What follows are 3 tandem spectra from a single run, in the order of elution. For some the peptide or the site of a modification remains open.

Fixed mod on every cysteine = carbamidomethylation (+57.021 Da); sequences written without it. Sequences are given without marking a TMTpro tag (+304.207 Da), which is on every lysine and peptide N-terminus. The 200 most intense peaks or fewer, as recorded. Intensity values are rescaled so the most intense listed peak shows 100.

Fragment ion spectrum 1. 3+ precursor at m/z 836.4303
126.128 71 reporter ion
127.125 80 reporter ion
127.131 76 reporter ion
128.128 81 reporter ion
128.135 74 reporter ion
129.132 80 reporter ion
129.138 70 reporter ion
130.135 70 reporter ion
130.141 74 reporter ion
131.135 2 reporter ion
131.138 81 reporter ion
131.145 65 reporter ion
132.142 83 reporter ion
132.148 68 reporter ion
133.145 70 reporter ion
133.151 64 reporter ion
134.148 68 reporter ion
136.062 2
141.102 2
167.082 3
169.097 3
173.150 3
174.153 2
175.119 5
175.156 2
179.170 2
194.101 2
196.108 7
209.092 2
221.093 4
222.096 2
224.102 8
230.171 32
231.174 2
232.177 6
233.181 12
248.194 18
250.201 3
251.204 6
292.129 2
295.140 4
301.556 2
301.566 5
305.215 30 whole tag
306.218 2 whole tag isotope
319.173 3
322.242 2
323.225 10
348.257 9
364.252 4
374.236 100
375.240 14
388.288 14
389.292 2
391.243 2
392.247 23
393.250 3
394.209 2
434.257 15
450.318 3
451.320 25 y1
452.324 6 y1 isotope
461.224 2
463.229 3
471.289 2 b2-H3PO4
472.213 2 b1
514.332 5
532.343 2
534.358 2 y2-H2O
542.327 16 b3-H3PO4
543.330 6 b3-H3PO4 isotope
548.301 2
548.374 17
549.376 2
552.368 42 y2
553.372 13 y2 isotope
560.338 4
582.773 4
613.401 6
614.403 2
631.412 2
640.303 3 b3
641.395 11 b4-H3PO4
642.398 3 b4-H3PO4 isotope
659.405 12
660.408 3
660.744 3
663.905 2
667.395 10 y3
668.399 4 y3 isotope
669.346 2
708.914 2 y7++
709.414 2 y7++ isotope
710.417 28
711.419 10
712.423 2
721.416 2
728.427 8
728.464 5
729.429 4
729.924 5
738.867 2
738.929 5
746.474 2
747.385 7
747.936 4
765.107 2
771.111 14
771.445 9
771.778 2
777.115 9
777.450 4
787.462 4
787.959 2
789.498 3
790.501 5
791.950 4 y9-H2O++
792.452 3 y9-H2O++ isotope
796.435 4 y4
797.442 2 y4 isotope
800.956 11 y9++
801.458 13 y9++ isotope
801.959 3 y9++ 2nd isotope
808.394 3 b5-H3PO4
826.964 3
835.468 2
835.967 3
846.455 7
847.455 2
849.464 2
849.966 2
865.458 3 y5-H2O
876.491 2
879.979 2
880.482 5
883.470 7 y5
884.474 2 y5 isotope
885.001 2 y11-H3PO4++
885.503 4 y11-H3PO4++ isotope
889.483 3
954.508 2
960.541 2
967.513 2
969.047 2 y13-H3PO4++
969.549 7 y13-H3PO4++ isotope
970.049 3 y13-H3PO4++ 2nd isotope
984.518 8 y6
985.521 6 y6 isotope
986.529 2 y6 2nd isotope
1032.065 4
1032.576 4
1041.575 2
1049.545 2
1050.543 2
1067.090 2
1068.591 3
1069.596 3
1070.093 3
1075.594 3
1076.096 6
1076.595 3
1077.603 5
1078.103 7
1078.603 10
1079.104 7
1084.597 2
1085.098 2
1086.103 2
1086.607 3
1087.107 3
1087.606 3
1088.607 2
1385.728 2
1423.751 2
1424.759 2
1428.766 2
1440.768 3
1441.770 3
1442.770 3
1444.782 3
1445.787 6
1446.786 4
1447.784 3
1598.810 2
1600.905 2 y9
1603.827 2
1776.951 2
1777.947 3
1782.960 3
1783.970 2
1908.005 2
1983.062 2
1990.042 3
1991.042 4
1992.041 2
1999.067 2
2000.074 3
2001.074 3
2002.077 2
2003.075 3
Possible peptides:
1. S(ph)PAVS(ph)PSKTSEDTK at M+1 (high)
2. S(ph)PAVSPS(ph)KTSEDTK at M+1 (very low)
The doubt is over which residue is modified.
Modified residues: phosphorylation on S1 and phosphorylation on S5 | Chemical formula: C83[13C]21H177N19[15N]6O40P2 | Theoretical neutral mass: 2505.2587 Da | Intensity explained: 66%

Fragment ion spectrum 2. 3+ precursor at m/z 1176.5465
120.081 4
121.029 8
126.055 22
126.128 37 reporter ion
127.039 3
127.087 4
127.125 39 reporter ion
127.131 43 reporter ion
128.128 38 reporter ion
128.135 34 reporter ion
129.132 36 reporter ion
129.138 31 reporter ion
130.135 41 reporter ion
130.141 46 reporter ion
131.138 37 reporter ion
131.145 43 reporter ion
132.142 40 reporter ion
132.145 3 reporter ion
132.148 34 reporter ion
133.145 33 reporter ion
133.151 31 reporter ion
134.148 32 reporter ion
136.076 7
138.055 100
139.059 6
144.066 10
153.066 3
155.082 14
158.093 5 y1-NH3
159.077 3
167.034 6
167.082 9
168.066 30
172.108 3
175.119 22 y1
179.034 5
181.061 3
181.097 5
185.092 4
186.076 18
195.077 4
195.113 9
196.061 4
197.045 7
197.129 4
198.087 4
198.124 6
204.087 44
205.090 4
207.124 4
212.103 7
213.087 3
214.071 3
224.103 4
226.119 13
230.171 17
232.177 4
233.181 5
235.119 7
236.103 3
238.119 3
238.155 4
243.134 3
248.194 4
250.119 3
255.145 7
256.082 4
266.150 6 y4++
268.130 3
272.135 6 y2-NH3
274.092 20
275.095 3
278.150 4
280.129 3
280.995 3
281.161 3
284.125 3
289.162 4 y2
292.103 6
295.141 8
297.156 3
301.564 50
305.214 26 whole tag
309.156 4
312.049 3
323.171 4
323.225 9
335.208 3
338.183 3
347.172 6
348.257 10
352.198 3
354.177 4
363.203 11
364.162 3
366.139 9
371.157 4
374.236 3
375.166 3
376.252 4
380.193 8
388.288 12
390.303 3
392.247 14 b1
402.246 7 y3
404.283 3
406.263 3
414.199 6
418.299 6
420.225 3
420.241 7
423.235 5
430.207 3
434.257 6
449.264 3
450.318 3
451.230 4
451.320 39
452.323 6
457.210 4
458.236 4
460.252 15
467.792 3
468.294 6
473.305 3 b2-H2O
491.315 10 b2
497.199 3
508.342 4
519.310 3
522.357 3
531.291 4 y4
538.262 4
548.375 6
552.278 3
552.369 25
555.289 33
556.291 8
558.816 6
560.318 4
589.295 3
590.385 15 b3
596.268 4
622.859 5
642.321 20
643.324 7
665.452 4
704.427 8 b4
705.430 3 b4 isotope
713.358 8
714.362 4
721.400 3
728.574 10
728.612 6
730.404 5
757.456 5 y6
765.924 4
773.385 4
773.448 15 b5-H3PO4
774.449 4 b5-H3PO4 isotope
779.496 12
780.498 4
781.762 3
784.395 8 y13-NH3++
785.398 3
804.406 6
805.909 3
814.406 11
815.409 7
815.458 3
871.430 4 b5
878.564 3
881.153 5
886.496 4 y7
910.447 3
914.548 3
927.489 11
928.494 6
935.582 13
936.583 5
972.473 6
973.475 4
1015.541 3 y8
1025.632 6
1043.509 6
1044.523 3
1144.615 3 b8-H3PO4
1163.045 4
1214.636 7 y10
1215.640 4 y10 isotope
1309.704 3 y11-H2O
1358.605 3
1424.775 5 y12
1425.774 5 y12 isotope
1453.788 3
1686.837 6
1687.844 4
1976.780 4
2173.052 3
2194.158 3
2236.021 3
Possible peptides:
1. SVVNS(ph)PHHS(ph)TQSDTCPLAQEEILEINR at M+2 (very low)
2. SVVNS(ph)PHHST(ph)QSDTCPLAQEEILEINR at M+2 (very low)
3. SVVNS(ph)PHHSTQS(ph)DTCPLAQEEILEINR at M+2 (very low)
4. SVVNS(ph)PHHSTQSDT(ph)CPLAQEEILEINR at M+2 (very low)
The doubt is over which residue is modified.

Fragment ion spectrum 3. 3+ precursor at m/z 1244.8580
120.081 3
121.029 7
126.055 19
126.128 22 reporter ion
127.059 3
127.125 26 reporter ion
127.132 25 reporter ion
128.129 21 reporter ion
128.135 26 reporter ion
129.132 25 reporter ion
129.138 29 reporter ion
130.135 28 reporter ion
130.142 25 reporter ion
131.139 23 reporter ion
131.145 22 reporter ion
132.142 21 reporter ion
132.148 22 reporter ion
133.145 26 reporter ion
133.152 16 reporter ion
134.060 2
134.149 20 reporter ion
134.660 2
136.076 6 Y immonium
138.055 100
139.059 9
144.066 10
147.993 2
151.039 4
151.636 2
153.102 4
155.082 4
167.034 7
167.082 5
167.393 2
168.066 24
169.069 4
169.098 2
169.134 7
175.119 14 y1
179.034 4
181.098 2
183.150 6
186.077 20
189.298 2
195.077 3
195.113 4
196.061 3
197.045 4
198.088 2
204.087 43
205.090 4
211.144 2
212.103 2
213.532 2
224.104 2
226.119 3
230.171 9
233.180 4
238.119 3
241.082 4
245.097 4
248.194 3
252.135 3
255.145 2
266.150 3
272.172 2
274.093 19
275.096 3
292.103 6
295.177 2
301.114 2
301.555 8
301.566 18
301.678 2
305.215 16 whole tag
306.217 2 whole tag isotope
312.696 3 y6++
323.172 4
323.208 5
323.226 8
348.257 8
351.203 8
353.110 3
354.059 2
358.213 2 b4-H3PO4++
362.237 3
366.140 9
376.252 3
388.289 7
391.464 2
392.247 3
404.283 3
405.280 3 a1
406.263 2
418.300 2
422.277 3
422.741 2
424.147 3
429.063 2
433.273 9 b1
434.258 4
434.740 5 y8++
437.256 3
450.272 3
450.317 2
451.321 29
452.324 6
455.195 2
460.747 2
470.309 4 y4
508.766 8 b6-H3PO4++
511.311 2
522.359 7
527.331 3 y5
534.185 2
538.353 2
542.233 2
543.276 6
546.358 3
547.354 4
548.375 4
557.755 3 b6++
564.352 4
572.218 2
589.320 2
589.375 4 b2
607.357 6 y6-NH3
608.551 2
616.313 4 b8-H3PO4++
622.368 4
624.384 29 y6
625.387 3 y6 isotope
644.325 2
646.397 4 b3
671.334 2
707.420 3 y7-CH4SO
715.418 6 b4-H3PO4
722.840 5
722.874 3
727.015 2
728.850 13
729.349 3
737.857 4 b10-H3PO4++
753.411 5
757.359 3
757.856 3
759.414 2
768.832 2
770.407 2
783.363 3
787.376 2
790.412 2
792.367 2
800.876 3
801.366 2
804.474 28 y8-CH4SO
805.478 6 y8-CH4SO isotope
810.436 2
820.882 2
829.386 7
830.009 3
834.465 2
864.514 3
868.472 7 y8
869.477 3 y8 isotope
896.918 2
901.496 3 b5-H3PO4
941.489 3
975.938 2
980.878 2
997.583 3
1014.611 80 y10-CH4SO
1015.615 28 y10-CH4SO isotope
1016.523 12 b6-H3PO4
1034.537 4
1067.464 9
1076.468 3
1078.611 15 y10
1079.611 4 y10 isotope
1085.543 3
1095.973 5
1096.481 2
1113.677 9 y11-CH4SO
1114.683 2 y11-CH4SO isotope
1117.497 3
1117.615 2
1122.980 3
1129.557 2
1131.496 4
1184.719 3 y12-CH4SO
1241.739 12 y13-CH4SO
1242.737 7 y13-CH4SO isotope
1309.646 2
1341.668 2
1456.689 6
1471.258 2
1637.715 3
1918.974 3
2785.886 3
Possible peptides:
1. QRGS(ph)WDSQQDGS(ph)GYES(ph)DGAVPLPM(ox)PGPVVR (very low)
2. QRGS(ph)WDSQQDGSGY(ph)ES(ph)DGAVPLPM(ox)PGPVVR (very low)
3. QRGS(ph)WDSQQDGS(ph)GY(ph)ESDGAVPLPM(ox)PGPVVR (very low)
The doubt is over which residue is modified.

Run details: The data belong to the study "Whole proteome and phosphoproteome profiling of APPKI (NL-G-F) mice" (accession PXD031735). The sample was taken from Mus musculus. Sample conditions: material: brain. Proteolysis: trypsin. Spectra were acquired by HCD fragmentation; the instrument was Q Exactive HF.